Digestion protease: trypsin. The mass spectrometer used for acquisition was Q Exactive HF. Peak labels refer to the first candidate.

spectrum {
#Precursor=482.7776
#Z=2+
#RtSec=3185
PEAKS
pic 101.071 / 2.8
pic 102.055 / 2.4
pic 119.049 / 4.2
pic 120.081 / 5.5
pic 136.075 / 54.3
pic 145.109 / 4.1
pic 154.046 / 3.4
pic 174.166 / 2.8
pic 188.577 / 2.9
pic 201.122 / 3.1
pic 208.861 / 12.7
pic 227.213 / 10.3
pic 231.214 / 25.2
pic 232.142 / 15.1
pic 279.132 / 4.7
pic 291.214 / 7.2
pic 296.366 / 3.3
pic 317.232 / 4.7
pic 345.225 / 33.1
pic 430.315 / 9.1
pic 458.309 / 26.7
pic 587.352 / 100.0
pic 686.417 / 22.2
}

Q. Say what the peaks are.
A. 279.132 = y2; 232.142 = b1; 345.225 = b2; 458.309 = b3; 587.352 = b4; 686.417 = b5; 317.232 = a2; 430.315 = a3; 102.055 = imm. E; 136.075 = imm. Y; 145.109 = whole tag

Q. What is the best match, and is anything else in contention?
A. [iTRAQ4plex]-SIIEVYP
Confidence: very strong

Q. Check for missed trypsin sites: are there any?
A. No site was missed.

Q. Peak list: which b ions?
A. b1, b2, b3, b4 and b5.

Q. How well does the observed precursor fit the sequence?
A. Theory gives m/z 482.7772; the error is then +0.8 ppm.

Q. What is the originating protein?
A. acetylserotonin O-methyltransferase (TRITD_1Av1G195040, A0A9R0QF40, Triticum turgidum), residues 412 to 418; it is shared, with other genes numbering 42.